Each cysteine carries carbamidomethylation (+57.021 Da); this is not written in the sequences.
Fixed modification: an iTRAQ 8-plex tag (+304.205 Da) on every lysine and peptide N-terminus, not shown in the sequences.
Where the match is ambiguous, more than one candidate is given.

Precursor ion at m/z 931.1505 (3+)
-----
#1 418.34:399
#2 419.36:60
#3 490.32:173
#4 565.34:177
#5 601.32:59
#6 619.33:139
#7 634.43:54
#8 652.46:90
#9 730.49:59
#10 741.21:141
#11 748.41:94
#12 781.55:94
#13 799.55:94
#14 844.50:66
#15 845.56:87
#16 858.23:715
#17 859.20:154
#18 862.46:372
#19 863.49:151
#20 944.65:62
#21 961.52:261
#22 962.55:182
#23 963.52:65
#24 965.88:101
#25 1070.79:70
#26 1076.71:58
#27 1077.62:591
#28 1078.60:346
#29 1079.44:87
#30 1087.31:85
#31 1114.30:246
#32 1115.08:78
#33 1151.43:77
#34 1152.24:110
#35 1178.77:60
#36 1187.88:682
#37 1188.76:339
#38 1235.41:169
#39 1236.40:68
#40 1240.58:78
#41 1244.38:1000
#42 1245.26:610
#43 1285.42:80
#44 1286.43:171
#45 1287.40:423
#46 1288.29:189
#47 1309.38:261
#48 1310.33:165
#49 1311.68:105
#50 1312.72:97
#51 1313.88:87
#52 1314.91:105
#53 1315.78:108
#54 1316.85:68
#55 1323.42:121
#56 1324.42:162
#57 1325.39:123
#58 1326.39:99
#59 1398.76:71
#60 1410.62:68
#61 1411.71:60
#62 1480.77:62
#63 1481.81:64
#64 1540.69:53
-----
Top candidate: LFSFYDYASKVNEESLDR, probability 99%
Modifications: only the fixed ones
Elemental formula: C113[13C]14H191N29[15N]2O39
Intensity explained: 54%
Measured neutral mass: 2790.430 Da
Order not shown by the fragments: Y5-D6, S15-D17
Peak identities:
* 858.23 = y12(2+)
* 1187.88 = y17(2+)
* 1077.62 = b6
* 418.34 = b1
* 862.46 = y7
* 1078.60 = b6 13C
* 961.52 = y8
* 1309.38 = b17(2+)
* 1114.30 = y16(2+)
* 565.34 = b2
* 490.32 = y4
* 863.49 = y7 13C
* 741.21 = y10(2+)
* 619.33 = y5
* 1311.68 = b8
* 965.88 = b11(2+)
* 1312.72 = b8 13C
* 799.55 = b4
* 781.55 = b4-H2O
* 748.41 = y6
* 652.46 = b3
* 1087.31 = b13(2+)
* 1240.58 = b7
* 1398.76 = b9
* 1070.79 = y15(2+)
* 844.50 = y7-H2O
* 1481.81 = y10 13C
* 944.65 = b5-H2O
* 1480.77 = y10
* 419.36 = b1 13C
* 1178.77 = y17-H2O(2+)
* 730.49 = y6-H2O
* 601.32 = y5-H2O
* 634.43 = b3-H2O

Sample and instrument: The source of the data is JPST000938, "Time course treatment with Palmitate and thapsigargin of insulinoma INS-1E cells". Derived from Rattus rattus. The sample: material: INS-1E insulinoma cells; strain: INS-1E. Protease for the digest: trypsin. MS instrument: LTQ Orbitrap Velos | fragmentation: CID. MS2 resolution: low (0.5 m/z tolerance).